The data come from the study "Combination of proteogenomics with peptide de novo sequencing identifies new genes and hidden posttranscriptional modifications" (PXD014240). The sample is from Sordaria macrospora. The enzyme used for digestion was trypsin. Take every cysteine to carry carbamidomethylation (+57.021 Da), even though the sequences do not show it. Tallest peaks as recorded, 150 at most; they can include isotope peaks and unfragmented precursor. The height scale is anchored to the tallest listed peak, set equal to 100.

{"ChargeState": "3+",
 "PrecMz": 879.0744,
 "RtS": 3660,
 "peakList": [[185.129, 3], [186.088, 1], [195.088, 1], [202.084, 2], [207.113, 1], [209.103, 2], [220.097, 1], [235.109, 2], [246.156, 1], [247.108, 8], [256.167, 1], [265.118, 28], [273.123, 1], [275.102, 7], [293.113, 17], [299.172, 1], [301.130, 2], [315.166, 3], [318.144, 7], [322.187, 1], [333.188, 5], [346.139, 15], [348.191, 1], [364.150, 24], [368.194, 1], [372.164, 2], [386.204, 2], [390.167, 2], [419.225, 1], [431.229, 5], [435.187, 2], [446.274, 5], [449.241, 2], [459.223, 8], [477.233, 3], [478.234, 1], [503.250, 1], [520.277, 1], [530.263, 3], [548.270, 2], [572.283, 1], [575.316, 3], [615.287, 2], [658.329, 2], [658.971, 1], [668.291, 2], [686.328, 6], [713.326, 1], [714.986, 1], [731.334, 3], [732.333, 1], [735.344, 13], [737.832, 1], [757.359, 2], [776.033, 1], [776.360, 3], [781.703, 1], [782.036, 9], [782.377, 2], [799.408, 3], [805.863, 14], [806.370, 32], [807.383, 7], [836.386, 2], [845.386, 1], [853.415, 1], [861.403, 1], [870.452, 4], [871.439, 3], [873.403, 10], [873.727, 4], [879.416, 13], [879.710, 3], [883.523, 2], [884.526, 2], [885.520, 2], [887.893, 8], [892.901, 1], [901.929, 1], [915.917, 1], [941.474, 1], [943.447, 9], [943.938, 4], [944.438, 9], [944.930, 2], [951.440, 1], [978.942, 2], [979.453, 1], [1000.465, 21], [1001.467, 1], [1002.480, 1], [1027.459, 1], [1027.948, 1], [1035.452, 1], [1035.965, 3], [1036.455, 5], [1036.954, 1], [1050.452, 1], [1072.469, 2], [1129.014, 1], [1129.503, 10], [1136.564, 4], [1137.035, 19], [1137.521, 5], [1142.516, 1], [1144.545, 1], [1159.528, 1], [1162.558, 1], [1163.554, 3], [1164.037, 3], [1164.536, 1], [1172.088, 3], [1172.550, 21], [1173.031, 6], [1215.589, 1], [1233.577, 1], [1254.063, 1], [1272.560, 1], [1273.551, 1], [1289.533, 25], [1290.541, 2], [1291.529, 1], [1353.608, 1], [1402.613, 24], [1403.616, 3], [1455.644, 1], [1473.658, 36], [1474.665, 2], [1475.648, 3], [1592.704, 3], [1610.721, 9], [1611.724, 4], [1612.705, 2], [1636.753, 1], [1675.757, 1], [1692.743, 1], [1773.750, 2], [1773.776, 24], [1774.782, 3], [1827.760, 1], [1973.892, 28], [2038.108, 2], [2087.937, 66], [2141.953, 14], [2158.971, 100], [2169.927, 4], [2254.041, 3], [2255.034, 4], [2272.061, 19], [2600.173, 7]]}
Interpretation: EYALANSLYHALCEGHACEISAR [high, 99%]
Molecular formula: C112H171N33O37S2
Precursor mass error: +2.2 ppm
Stretches of unproven order: E1-Y2, S7-L8, H16-A17, A22-R23
Peak annotations: 246.156 = y(2); 333.188 = y(3); 446.274 = y(4); 575.316 = y(5); 735.344 = y(6); 943.447 = y(8); 1000.465 = y(9); 1129.503 = y(10); 1289.533 = y(11); 1402.613 = y(12); 1473.658 = y(13); 1610.721 = y(14); 805.863 = y(14)++; 1773.776 = y(15); 1973.892 = y(17); 2087.937 = y(18); 2158.971 = y(19); 2272.061 = y(20); 781.703 = y(21)+++; 293.113 = b(2); 364.150 = b(3); 477.233 = b(4); 548.270 = b(5); 1162.558 = b(10); 1233.577 = b(11); 1455.644 = y(13)-H2O; 1592.704 = y(14)-H2O; 978.942 = y(17)-NH3++; 1035.965 = y(18)-NH3++; 2141.953 = y(19)-NH3; 2254.041 = y(20)-H2O; 275.102 = b(2)-H2O; 346.139 = b(3)-H2O; 459.223 = b(4)-H2O; 530.263 = b(5)-H2O; 731.334 = b(7)-H2O; 1144.545 = b(10)-H2O; 1215.589 = b(11)-H2O; 265.118 = a(2); 449.241 = a(4); 520.277 = a(5); 873.403 = p-NH3+++; 185.129 = int(AL); 186.088 = int(AN); 195.088 = int(GH); 207.113 = int(YA-CO); 209.103 = int(HA); 235.109 = int(YA); 256.167 = int(ALA); 299.172 = int(LAN); 301.130 = int(YH); 315.166 = int(NSL); 322.187 = int(HAL); 348.191 = int(YAL); 372.164 = int(YHA); 386.204 = int(LANS); 419.225 = int(YALA); 478.234 = b(4) isotope; 732.333 = b(7)-H2O isotope; 1001.467 = y(9) isotope; 1290.541 = y(11) isotope; 1403.616 = y(12) isotope; 1474.665 = y(13) isotope; 1611.724 = y(14) isotope; 1774.782 = y(15) isotope; 2255.034 = y(20)-H2O isotope